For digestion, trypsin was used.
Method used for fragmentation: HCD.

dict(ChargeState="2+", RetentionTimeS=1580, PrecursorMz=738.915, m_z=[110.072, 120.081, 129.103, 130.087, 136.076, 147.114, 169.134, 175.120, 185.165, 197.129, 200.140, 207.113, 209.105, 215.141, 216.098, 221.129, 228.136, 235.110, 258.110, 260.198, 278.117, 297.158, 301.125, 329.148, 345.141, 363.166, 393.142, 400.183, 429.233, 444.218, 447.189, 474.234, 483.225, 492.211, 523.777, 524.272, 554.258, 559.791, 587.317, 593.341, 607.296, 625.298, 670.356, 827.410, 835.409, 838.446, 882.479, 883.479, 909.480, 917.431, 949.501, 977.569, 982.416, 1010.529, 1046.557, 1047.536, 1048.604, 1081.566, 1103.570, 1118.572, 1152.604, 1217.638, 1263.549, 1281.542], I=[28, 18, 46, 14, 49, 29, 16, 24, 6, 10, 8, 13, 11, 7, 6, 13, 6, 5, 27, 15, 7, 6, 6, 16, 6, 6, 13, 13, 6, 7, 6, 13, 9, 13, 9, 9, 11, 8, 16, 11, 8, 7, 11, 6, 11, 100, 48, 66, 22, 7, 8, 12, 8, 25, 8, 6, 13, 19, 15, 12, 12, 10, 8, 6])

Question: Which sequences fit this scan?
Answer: KYHAFLASEAVIK
Assignment confidence: 0.99
Other contenders: none in contention

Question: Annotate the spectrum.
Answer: immonium H at 110.072, immonium F at 120.081, y1-H2O at 129.103, y1-NH3 at 130.087, immonium Y at 136.076, y1 at 147.114, y2 at 260.198, b3 at 429.233, b9(2+) at 524.272, b10(2+) at 559.791, y11(2+) at 593.341, y9 at 977.569, b9 at 1047.536, y10 at 1048.604, b10 at 1118.572, b11 at 1217.638

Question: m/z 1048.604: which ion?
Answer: m/z 1048.604 represents y10, namely the last 10 residues (AFLASEAVIK), charge 1+.

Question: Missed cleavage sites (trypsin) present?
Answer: 1 found, after K1.

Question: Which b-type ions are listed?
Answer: b3, b9, b10 and b11.

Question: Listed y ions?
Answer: y1, y2, y9, y10 and y11.